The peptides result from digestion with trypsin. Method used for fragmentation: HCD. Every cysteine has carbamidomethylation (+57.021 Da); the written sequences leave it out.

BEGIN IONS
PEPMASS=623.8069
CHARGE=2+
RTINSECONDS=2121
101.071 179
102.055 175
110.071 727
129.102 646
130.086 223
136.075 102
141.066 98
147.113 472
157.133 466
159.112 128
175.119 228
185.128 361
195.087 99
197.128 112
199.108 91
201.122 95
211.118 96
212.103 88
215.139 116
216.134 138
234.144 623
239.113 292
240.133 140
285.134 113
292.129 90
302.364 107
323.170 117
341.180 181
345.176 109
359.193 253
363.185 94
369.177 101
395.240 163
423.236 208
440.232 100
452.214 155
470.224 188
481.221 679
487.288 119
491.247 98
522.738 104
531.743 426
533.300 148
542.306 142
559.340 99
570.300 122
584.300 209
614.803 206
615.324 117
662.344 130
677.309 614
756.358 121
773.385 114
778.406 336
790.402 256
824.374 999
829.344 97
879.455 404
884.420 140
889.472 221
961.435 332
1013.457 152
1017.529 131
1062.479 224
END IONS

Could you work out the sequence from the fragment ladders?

The neutral mass is 1245.599 Da for the 2+ precursor at m/z 623.8069.

Start at 19.018 (water plus a proton) and follow the y series from the C-terminus:
y1 147.113: +128.095 = K
y2 234.144: +87.031 = S
y3 363.185: +129.041 = E
y4 491.247: +128.062 = Q
y? 677.309: +186.062 = maybe W, or A + D, or E + G; order not shown
y? 824.374: +147.065 = F
y? 961.435: +137.061 = H
y? 1062.479: +101.044 = T
From the final y ion to the whole peptide (MH+): 184.13 = maybe A + L/I; order not shown

The b ions, taken from the N-terminus, build up from a proton (1.007):
b2 185.128: +184.121 = maybe A + L/I; order not shown
b4 423.236: +238.108 = maybe H + T; order not shown
b5 570.300: +147.064 = F
b7 756.358: +186.058 = maybe A + D, or E + G; order not shown
b8 884.420: +128.062 = Q
b9 1013.457: +129.037 = E
From the last b ion to the whole peptide (MH+, less water): 215.14 = maybe K + S; order not shown

Partial sequence: (184.121 Da)THF(186.058 Da)QESK.

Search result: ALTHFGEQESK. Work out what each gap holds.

- AL: calculated 184.121, observed 184.121
- GE: calculated 186.064, observed 186.058
Calculated mass 1245.599 Da; observed 1245.599 Da.

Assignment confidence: high
Peak identities:
101.071 immonium Q
102.055 immonium E
110.071 immonium H
129.102 y1-H2O
130.086 y1-NH3
147.113 y1
157.133 a2
185.128 b2
197.128 int. LT-H2O
211.118 int. TH-CO
215.139 int. LT
216.134 y2-H2O
234.144 y2
239.113 int. TH
285.134 int. HF
345.176 y3-H2O
363.185 y3
395.240 a4
423.236 b4
481.221 y8²⁺
491.247 y4
522.738 y9-H2O²⁺
531.743 y9²⁺
542.306 a5
570.300 b5
614.803 precursor-H2O²⁺
677.309 y6
756.358 b7
824.374 y7
884.420 b8
961.435 y8
1013.457 b9
1062.479 y9